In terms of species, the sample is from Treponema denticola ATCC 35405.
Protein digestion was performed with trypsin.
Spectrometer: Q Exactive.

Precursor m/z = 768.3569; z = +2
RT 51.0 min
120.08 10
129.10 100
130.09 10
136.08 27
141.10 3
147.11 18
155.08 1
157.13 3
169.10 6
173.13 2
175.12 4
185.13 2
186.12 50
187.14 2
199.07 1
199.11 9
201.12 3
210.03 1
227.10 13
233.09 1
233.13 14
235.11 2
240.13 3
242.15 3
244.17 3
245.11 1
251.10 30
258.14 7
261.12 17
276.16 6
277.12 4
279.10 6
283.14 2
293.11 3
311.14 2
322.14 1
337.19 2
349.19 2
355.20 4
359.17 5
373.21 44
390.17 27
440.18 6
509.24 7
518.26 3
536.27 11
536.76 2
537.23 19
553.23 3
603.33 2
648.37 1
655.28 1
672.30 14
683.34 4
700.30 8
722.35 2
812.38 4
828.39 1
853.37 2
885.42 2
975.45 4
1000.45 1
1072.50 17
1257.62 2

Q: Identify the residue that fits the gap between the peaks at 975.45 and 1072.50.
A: The difference is 97.05, which corresponds to proline (P), residue mass 97.05.

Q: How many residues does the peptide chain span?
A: Number of residues: 12.

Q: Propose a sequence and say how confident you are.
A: DYGKPYEFYPEK
Conf.: 0.99
Not ruled out: none

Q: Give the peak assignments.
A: y1 (147.11), y2 (276.16), y3 (373.21), y4 (536.27), y5 (683.34), y6 (812.38), y7 (975.45), y8 (1072.50), y8++ (536.76), y10 (1257.62), b2 (279.10), b7 (853.37), b8 (1000.45), y1-H2O (129.10), y1-NH3 (130.09), y2-H2O (258.14), y3-H2O (355.20), y4-H2O (518.26), a2 (251.10), internal-YGK (349.19), internal-PYE (390.17), internal-YEF (440.18), internal-PYEF (537.23), internal-PYEFY (700.30), imm F (120.08), imm Y (136.08)

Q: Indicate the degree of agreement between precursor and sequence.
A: With a calculated m/z of 768.3563, the error comes to +0.8 ppm.

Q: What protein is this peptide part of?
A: Uncharacterized protein (TDE_0467, Q73QH6), residues 158 to 169.